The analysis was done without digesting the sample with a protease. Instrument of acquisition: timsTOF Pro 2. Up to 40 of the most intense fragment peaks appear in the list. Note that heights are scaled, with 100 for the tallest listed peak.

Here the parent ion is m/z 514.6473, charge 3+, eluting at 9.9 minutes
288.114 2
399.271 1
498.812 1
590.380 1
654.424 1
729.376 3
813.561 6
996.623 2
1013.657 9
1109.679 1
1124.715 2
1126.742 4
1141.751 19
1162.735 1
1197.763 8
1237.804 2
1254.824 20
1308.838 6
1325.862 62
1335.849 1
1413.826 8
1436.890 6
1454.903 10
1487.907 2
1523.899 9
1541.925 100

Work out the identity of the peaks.
ion	m/z
b3	288.114
y8-NH3++	498.812
y11-H2O++	654.424
b7	729.376
y6	813.561
y8-NH3	996.623
y8	1013.657
y9-NH3	1124.715
y9	1141.751
y10-NH3	1237.804
y10	1254.824
y11-NH3	1308.838
y11	1325.862
y12-H2O	1436.890
y12	1454.903
precursor	1541.925

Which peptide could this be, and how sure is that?
SEALKAEKRRLIK
Confidence: 0.99

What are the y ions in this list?
y6, y8, y9, y10, y11 and y12.

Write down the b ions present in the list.
b3 and b7.